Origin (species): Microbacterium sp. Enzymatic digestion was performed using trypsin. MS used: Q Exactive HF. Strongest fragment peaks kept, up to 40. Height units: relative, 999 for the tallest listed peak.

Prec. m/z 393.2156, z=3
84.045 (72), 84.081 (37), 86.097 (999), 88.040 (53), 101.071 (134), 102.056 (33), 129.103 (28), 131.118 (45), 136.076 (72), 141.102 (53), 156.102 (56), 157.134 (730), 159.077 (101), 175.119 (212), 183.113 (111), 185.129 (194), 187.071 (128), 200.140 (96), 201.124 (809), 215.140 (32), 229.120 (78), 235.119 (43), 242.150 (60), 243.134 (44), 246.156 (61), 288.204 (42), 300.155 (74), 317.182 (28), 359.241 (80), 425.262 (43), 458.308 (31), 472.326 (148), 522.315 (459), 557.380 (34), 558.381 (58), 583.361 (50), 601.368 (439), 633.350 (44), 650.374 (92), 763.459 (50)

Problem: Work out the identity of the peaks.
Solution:
m/z 175.12: y1 +R
m/z 288.20: y2 +I
m/z 425.26: y3 +H
m/z 522.32: y4 +P
m/z 650.37: y5 +Q
m/z 763.46: y6 +L
m/z 317.18: y8+++ +DA
m/z 229.12: b2 +DL
m/z 633.35: y5-NH3
m/z 88.04: a1
m/z 201.12: a2
m/z 157.13: internal AL-CO
m/z 159.08: internal DA-CO
m/z 185.13: internal AL
m/z 187.07: internal DA
m/z 235.12: internal PH
m/z 242.15: internal LQ
m/z 300.16: internal LDA
m/z 84.05: imm Q-NH3
m/z 86.10: imm L/I
m/z 101.07: imm Q

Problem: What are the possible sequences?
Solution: DLDALQPHIR
Confidence in the match: 0.99